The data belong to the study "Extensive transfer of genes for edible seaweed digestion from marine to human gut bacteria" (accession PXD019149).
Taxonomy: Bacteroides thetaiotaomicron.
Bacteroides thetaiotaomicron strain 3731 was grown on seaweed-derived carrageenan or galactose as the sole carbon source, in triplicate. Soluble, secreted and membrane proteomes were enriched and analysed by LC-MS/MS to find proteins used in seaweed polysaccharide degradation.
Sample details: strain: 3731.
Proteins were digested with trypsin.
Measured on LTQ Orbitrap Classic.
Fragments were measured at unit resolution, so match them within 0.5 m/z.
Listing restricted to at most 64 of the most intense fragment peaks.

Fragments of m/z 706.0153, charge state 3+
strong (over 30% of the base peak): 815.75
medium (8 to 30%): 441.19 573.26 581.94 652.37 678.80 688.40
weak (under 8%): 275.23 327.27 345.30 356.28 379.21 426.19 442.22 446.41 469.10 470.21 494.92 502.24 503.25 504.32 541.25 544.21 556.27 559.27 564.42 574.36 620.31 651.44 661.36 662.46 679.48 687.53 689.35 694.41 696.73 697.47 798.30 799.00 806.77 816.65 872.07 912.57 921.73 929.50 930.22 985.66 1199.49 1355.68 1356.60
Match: EEDIPTAEKDELNELDKK
Assignment confidence: highly likely
Modifications: none | Mass error: +1.0 ppm | Intensity explained: 52% | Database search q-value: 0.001 | Species: Bacteroides thetaiotaomicron | Order not fixed by the main ion series: P5-D10, E11-E14, L15-D16
Peak labels: y2+ at 275.23, y4+ at 503.25, y8++ at 494.92, y14++ at 815.75, y15+++ at 581.94, y16++ at 929.50, b16++ at 921.73, b4-H2O+ at 469.10, b16-H2O++ at 912.57, b4-H2O+ M+1 at 470.21